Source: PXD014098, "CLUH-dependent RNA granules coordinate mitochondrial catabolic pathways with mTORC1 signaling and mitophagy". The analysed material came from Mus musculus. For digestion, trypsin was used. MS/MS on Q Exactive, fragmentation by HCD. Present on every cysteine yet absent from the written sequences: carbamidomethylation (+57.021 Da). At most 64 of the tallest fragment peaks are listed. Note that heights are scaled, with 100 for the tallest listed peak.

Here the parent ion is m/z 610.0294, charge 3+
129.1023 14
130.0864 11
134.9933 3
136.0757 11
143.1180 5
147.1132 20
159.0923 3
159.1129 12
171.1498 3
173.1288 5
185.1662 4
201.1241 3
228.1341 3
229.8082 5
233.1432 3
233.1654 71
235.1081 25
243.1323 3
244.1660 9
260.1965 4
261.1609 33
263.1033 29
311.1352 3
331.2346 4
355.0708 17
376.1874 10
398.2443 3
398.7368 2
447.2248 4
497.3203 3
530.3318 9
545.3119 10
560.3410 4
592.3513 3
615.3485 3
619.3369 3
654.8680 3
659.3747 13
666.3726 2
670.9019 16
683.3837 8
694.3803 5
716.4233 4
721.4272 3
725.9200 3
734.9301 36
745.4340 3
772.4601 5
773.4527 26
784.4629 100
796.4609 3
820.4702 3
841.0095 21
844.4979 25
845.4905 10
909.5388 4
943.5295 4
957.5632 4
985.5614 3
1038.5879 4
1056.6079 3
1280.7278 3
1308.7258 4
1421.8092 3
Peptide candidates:
* FLVQLRADLLEAQALK (99%)
Calculated mass: 1827.0618 Da
Explained intensity: 56%
Cleavages seen: 11 of 15
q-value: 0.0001
Protein match: Malonyl-CoA decarboxylase, mitochondrial (Mlycd, Q99J39)
Protein positions: 152-167
Protein's organism: Mus musculus
Order taken from the database: L5-D8, A12-Q13
Explained peaks: y1-H2O 129.1023; y1-NH3 130.0864; y1 147.1132; internal VQ 228.1341; a2 233.1654; internal LE 243.1323; y2 260.1965; b2 261.1609; y3 331.2346; internal VQLR 497.3203; y5 530.3318; y6 659.3747; y12^2+ 670.9019; y13-H2O^2+ 725.9200; y13^2+ 734.9301; y7 772.4601; y14^2+ 784.4629; y15^2+ 841.0095; b8 943.5295; b11-H2O 1280.7278